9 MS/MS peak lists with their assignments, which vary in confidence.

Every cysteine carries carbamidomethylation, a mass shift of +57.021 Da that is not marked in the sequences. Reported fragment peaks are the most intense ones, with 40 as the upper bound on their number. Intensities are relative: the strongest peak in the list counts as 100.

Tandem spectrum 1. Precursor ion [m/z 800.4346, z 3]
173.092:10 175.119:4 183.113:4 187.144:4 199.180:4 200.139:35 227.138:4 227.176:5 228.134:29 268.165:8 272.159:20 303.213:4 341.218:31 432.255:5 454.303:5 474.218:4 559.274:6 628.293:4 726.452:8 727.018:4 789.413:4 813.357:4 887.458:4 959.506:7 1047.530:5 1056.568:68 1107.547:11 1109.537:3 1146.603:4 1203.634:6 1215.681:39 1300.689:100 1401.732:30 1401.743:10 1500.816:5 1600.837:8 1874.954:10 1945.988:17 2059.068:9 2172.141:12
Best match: NILIATGSEVTPFPGLEIDEKR
Reliability: 0.99
Protein's organism: Sordaria macrospora
Peak identities:
ion	m/z
y11	1300.69
y9	1056.57
a2	200.14
b3	341.22
y12	1401.73
b2	228.13
y18	1945.99
y20	2172.14
y17	1874.95
internal-AT	173.09
y19	2059.07
internal-PGL	268.17
y8	959.51
y10	1203.63
b4	454.30
y13	1500.82
y3	432.26
internal-IL	227.18
y2	303.21
internal-IL-CO	199.18
y6	789.41
y1	175.12
y16^2	887.46

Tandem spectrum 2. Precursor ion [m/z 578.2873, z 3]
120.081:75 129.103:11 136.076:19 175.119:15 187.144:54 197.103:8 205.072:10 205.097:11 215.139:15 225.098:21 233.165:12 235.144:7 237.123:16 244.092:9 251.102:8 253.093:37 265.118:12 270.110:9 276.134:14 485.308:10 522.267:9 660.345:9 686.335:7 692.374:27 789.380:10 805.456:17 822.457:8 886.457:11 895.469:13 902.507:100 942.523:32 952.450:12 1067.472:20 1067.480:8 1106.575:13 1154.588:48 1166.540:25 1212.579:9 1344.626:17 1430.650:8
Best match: GAFIDQSQSLNIHM[Oxidation]R
Reliability: 0.90
Protein's organism: Sordaria macrospora
Peak identities:
ion	m/z
imm. F	120.08
y11	1344.63
y1	175.12
b3	276.13
y7	886.46
y10-NH3	1212.58
y7-CH4SO	822.46
y5	686.34

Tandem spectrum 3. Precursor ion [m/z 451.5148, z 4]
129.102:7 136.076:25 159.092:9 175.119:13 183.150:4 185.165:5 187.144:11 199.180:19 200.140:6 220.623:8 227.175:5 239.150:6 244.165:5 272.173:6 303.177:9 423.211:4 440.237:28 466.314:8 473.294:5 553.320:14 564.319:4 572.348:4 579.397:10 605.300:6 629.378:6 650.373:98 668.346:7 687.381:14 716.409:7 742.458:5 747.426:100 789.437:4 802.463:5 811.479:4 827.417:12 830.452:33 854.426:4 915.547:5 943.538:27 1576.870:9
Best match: ILVRPLYSNPPIHGAR
Reliability: 0.98
Protein's organism: Sordaria macrospora
Peak identities:
ion	m/z
y7	747.43
y6	650.37
y4	440.24
imm. Y	136.08
a2	199.18
y5	553.32
y1	175.12
b5	579.40
y3	303.18
y14	1576.87
internal-LVRP	466.31
y4^2	220.62
b2	227.18
y4-NH3	423.21

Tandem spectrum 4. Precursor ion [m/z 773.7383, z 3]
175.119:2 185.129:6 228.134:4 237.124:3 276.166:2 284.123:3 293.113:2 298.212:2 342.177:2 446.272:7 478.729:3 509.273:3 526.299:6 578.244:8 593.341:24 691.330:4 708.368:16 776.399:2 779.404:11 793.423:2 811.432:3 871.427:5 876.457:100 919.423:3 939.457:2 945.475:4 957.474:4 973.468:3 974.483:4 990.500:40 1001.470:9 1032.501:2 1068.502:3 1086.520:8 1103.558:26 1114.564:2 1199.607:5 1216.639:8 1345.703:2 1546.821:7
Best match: AILNNPSTYEILNPADFGLTR
Reliability: 0.99
Protein's organism: Sordaria macrospora
Peak identities:
ion	m/z
y8	876.46
y9	990.50
y5	593.34
y6	708.37
y7	779.40
internal-PSTYE	578.24
b10-NH3	1086.52
y4	446.27
b5	526.30
b2	185.13
y17-H2O^2	945.48
internal-LN	228.13
internal-PSTYEI	691.33
b9-NH3	957.47
y9-NH3	973.47
internal-PAD	284.12
b5-NH3	509.27
b8	811.43
y12	1345.70
b8-H2O	793.42
y1	175.12
b3	298.21
internal-YE	293.11
internal-LNN	342.18
y2	276.17

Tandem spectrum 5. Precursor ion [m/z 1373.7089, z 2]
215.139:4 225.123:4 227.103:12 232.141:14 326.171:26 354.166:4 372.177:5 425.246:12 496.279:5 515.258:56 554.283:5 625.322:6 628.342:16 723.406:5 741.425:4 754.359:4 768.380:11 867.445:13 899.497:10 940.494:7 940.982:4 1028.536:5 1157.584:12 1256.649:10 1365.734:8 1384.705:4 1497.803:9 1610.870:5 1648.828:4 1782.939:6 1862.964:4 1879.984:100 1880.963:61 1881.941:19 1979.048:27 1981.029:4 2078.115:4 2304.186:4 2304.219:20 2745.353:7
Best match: EIEAPEVVPGDILQVEEGTIIPADGR
Reliability: 0.99
Protein's organism: Sordaria macrospora
Peak identities:
ion	m/z
y18	1879.98
y5	515.26
y19	1979.05
internal-PEV	326.17
y22	2304.22
y6	628.34
y2	232.14
b8	867.45
y11	1157.58
internal-PE	227.10
b7	768.38
y9	899.50
y12	1256.65
y14	1497.80
y18^2	940.49
y17	1782.94
y7-H2O	723.41
y10	1028.54
b3	372.18
y15	1610.87
internal-PGDIL	496.28
b3-H2O	354.17
y20	2078.12
y13	1384.71
y7	741.43
a2	215.14
b2-H2O	225.12
y18-NH3	1862.96

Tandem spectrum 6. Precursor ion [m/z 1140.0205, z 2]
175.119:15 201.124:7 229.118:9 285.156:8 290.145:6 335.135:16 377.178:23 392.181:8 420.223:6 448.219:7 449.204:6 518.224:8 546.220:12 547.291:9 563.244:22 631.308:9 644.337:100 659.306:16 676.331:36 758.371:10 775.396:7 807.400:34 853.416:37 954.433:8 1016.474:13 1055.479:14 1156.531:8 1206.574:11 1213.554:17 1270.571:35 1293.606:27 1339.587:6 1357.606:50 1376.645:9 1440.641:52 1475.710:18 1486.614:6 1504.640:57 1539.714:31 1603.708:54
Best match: DLYGNIVM[Oxidation]SGGTTM[Oxidation]YPGLSDR
Reliability: 0.99
Peak identities:
ion	m/z
y6	644.34
y14	1504.64
y15	1603.71
y14-CH4SO	1440.64
y13	1357.61
b6	676.33
y12	1270.57
y7	807.40
y15-CH4SO	1539.71
y13-CH4SO	1293.61
y3	377.18
b5	563.24
y11	1213.55
b6-NH3	659.31
internal-YGN	335.14
y1	175.12
y9	1055.48
b5-NH3	546.22
y12-CH4SO	1206.57
b7-NH3	758.37
b2	229.12
y10	1156.53
b3	392.18
y8	954.43
internal-GNI	285.16
internal-LYGN	448.22
a2	201.12
b7	775.40
y13-H2O	1339.59
y2	290.15
b4	449.20

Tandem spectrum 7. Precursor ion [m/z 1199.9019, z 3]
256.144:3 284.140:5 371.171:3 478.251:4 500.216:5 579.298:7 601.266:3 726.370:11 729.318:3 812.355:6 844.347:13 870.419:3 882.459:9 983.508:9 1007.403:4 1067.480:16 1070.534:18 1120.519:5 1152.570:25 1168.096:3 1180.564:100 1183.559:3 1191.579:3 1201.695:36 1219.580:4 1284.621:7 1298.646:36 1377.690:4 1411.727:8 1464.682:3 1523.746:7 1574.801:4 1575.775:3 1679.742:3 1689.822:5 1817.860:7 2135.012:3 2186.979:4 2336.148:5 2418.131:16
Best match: FYTERDPSAIPWSETGADYIVESTGVFTTTEK
Reliability: 0.99
Protein's organism: Sordaria macrospora
Peak identities:
ion	m/z
b10	1180.56
y12	1298.65
a10	1152.57
y10	1070.53
y22	2418.13
b9	1067.48
y6	726.37
y8	882.46
y9	983.51
y13	1411.73
y17	1817.86
y5	579.30
b6	812.36
internal-PW	284.14
internal-PWSE	500.22
y15	1689.82
y14	1574.80
b19	2186.98
y4	478.25
internal-PWSET	601.27
y20	2135.01
internal-PW-CO	256.14
internal-PWS	371.17

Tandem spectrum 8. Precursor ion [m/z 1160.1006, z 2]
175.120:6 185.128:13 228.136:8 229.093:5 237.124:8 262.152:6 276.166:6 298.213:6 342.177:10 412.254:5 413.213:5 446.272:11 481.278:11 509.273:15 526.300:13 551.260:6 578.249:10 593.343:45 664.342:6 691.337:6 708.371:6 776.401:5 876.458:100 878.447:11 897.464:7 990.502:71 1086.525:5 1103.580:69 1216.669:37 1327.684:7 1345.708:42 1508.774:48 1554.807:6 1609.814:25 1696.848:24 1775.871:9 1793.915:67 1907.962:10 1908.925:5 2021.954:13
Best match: AILNNPSTYEILNPADFGLTR
Reliability: 0.99
Protein's organism: Sordaria macrospora
Peak identities:
ion	m/z
y8	876.46
y9	990.50
y10	1103.58
y16	1793.92
y13	1508.77
y5	593.34
y12	1345.71
y11	1216.67
y14	1609.81
y15	1696.85
b5-NH3	509.27
b5	526.30
b2	185.13
y4	446.27
internal-PSTYE	578.25
internal-LNN	342.18
y17	1907.96
y16-H2O	1775.87
internal-LN	228.14
y12-H2O	1327.68
y16^2	897.46
y6-NH3	691.34
b3	298.21
y6	708.37
y2	276.17
y1	175.12
y12-H2O^2	664.34
b4	412.25
b10-NH3	1086.53
internal-NN	229.09

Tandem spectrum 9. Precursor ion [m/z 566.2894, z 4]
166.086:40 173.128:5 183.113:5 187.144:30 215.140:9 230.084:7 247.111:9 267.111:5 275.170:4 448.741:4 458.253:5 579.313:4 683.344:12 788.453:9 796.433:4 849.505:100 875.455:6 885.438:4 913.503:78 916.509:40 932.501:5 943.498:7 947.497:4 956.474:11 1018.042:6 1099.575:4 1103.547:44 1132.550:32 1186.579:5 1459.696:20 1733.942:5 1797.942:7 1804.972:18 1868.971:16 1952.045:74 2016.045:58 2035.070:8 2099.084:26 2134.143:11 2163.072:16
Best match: VM[Oxidation]FATNRPSTLDPALM[Oxidation]RPGR
Reliability: 0.30
Peak identities:
ion	m/z
y8-CH4SO	849.51
y8	913.50
y18-CH4SO	1952.05
y18	2016.05
y19-CH4SO	2099.08
y17-CH4SO	1804.97
y17	1868.97
y19	2163.07
b2	247.11
y16	1797.94
y16-CH4SO	1733.94
b2-CH4SO	183.11
y8-NH3^2	448.74

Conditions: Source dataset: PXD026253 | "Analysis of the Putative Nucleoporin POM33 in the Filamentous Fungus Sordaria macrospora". Species: Sordaria macrospora. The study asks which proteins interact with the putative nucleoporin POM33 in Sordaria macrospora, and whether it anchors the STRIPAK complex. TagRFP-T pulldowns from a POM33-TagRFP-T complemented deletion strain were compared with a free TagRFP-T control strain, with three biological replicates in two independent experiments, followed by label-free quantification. The digest was prepared with trypsin. Instrument: Q Exactive HF. Charge deconvolution was applied to those fragments whose charge was readable.